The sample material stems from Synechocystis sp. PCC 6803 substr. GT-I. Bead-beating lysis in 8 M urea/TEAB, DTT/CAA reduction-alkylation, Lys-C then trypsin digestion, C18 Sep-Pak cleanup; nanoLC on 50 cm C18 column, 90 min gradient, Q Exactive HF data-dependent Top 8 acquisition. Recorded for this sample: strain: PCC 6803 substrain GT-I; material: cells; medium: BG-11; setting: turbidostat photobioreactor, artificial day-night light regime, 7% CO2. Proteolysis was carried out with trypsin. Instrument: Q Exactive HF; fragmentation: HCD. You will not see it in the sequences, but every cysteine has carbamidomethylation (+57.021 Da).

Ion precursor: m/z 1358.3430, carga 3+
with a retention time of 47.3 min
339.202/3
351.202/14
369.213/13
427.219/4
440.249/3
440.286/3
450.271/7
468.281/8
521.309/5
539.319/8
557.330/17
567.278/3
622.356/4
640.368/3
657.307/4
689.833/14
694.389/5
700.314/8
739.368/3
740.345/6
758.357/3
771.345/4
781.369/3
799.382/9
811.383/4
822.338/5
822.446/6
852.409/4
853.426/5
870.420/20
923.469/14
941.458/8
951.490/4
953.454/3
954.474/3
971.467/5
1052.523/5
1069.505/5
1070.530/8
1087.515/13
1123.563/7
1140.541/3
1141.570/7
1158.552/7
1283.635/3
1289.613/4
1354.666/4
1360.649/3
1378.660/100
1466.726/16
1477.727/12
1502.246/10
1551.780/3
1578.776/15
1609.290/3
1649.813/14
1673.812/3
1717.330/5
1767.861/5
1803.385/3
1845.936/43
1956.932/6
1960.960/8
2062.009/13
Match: TVAPVATSEDVAPTVETETITDPVATVPSNEEGAHPLAEK
Reliability: 98%
Mods: none; Explained intensity: 76%; Backbone bonds with an ion: 20 of 39; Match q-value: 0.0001; From protein: DNA ligase (lig, P73196); Location: 453-492; Precursor neutral mass: 4072.007 Da; Stretches of unproven order: T1-P4, P13-I20, P23-V24, P28-E31, G33-A34, P36-K40
Peak labels: 1378.660 [y13+]; 1845.936 [y18+]; 557.330 [y5+]; 1466.726 [y28++]; 1578.776 [y15+]; 1649.813 [y16+]; 351.202 [b4-H2O+]; 923.469 [y18++]; 689.833 [y13++]; 369.213 [b4+]; 2062.009 [y20+]; 1477.727 [y14+]; 1502.246 [y29++]; 468.281 [b5+]; 539.319 [b6+]; 1070.530 [b11+]; 1960.960 [y19+]; 1141.570 [b12+]; 450.271 [b5-H2O+]; 1123.563 [b12-H2O+]; 822.446 [y8+]; 1767.861 [y34++]; 694.389 [y6+]; 1052.523 [b11-H2O+]; 521.309 [b6-H2O+]; 971.467 [b10+]; 1717.330 [y33++]; 622.356 [b7-H2O+]; 951.490 [y9+]; 427.219 [int. PTVE]; 657.307 [int. PTVETE]; 1360.649 [y13-H2O+]; 1609.290 [y31++]; 739.368 [y14++]; 339.202 [int. APVA]; 1803.385 [y35++]; 440.286 [a5+]; 1673.812 [y32++]; 953.454 [b10-H2O+]; 640.368 [b7+]; 1551.780 [y30++]